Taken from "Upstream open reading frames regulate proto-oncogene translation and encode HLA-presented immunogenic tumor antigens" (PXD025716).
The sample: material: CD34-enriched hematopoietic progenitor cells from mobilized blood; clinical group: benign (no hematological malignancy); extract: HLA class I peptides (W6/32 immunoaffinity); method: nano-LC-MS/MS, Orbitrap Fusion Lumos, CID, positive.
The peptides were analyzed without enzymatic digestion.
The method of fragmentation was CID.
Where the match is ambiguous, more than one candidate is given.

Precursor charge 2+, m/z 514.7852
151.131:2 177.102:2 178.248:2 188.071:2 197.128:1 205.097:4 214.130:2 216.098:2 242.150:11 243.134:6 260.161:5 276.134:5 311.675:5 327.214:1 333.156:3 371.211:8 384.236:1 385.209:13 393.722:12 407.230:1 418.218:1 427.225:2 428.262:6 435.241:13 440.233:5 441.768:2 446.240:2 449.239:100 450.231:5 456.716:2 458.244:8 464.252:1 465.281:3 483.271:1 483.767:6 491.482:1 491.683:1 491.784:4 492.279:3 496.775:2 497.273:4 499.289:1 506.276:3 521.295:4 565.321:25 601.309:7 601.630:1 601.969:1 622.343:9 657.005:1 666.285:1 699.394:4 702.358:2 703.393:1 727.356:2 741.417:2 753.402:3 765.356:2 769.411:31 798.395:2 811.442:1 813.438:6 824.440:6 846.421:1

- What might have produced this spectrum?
  GRITHGFQL [very strong, 99%]

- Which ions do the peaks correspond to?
  GF-CO internal at 177.102 | GF internal at 205.097 | b2 at 214.130 | y2-H2O at 242.150 | y2-NH3 at 243.134 | y2 at 260.161 | FQ internal at 276.134 | b6 2+ at 311.675 | b3 at 327.214 | GFQ internal at 333.156 | b7 2+ at 385.209 | y3 at 407.230 | b4 at 428.262 | b8-H2O 2+ at 440.233 | y4-H2O at 446.240 | b8 2+ at 449.239 | y4 at 464.252 | precursor-NH3 2+ at 506.276 | b5 at 565.321 | y5 at 601.309 | b6 at 622.343 | y6 at 702.358 | a7 at 741.417 | b7 at 769.411

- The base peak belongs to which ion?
  It is b8 2+ at m/z 449.239: the first 8 residues (GRITHGFQ), charge 2+.

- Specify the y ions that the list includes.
  y2, y3, y4, y5 and y6.